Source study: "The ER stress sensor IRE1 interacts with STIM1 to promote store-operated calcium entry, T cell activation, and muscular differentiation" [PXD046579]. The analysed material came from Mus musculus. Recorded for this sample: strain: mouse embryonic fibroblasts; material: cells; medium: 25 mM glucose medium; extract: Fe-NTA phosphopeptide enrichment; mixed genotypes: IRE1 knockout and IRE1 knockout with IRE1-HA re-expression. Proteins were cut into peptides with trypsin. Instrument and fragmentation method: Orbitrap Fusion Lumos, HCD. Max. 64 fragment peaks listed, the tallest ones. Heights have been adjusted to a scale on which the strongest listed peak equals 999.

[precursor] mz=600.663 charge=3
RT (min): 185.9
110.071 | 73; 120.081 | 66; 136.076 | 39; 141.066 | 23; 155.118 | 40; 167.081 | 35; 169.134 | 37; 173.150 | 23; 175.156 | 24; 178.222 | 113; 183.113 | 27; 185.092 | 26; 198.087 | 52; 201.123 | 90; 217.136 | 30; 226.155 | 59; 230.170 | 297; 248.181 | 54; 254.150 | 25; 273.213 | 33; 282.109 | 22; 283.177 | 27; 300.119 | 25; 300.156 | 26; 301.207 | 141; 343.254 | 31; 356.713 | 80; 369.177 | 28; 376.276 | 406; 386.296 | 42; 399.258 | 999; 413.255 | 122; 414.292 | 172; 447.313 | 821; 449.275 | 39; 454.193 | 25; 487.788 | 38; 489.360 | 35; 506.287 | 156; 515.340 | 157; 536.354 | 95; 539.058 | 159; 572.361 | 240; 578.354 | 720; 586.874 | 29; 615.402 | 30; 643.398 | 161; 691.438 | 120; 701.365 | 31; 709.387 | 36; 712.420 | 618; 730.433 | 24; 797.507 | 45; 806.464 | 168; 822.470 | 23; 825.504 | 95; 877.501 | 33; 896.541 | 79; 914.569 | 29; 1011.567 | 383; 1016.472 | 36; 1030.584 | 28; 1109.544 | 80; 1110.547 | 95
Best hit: (+229.16)-AITGAS(+79.97)LADIMAK(+229.16) - almost certain, 99%
Mods: a TMT 6/10/11-plex tag on the N-terminus, phosphorylation on S6 and a TMT 6/10/11-plex tag on K13; Elemental formula: C70[13C]8H137N16[15N]2O25PS; Bond coverage: 11 of 12; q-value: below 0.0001; Source protein: Large ribosomal subunit protein eL24 (Rpl24, Q8BP67); Precursor neutral mass: 1798.967 Da; Stretches of unproven order: S6-L7
Identified fragments: {"376.276": "y1", "447.313": "y2", "578.354": "y3", "691.438": "y4", "806.464": "y5", "877.501": "y6", "301.207": "b1", "414.292": "b2", "515.340": "b3", "572.361": "b4", "643.398": "b5", "1109.544": "b9", "712.420": "b6-98", "825.504": "b7-98", "896.541": "b8-98", "1011.567": "b9-98", "273.213": "a1", "386.296": "a2", "615.402": "a5", "300.156": "int. LAD", "230.170": "whole tag", "1110.547": "b9 M+1"}